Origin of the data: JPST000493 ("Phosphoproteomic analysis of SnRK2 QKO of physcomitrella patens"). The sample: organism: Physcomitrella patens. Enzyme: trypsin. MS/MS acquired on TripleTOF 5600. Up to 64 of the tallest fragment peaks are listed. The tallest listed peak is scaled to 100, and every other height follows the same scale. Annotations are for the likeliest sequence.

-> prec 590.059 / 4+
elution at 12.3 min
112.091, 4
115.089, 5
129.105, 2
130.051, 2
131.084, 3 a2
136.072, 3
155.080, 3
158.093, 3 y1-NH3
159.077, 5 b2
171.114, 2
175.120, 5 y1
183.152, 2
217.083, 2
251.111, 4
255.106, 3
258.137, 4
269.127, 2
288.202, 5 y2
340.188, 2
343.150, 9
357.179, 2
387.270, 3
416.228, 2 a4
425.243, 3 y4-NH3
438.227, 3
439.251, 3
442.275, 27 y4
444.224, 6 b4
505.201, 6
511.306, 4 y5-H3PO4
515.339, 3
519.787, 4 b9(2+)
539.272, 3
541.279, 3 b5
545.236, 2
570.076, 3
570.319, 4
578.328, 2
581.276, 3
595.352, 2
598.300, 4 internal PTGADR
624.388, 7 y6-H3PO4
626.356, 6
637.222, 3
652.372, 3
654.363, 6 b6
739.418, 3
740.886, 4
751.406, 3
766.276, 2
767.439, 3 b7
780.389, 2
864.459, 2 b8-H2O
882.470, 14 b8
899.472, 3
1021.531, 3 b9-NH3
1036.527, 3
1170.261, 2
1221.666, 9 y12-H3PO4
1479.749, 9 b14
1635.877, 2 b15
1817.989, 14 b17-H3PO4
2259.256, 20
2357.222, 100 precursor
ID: SAERPILDRPTGADRLS[+79.9663]PGLR [near certain]
PTMs: phosphorylation on S17; Matched intensity: 63%; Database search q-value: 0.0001; Observed mass: 2356.207 Da